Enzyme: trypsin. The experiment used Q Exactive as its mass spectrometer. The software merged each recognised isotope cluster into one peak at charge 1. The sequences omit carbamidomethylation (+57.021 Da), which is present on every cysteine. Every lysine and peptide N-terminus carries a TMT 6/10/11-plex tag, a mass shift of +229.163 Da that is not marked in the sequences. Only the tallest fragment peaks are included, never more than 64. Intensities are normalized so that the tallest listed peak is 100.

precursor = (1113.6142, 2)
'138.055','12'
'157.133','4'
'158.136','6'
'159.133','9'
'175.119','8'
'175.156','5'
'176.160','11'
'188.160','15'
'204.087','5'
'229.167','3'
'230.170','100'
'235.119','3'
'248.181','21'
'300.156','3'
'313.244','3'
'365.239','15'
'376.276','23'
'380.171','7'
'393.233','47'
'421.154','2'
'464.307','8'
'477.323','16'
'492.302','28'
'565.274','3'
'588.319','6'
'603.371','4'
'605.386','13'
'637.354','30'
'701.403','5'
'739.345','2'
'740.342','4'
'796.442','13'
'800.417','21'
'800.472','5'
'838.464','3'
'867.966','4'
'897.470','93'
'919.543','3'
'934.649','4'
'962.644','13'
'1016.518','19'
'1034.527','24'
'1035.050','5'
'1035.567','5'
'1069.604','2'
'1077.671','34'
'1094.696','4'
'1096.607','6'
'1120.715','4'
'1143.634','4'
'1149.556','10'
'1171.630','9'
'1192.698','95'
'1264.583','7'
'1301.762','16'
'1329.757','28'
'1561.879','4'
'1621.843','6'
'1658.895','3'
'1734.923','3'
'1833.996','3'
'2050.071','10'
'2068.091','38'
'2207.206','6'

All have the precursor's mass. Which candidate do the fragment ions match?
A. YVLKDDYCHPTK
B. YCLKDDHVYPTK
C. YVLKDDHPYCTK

Final answer: C, YVLKDDHPYCTK.

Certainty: 0.99
Peak identities: whole tag = 230.170, b6 = 1192.698, y5 = 897.470, b1 = 393.233, b5 = 1077.671, y3 = 637.354, b2 = 492.302, b7 = 1329.757, y6 = 1034.527, y1 = 376.276, y4 = 800.417, y6-18 = 1016.518, a7 = 1301.762, y2 = 477.323, a1 = 365.239, b3 = 605.386, b4 = 962.644, y7 = 1149.556, a2 = 464.307, y8 = 1264.583, y9 = 1621.843, internal KDD = 588.319, internal LKDD = 701.403, y10(2+) = 867.966, a4 = 934.649, y10 = 1734.923, y11 = 1833.996, internal HP = 235.119, internal PYC = 421.154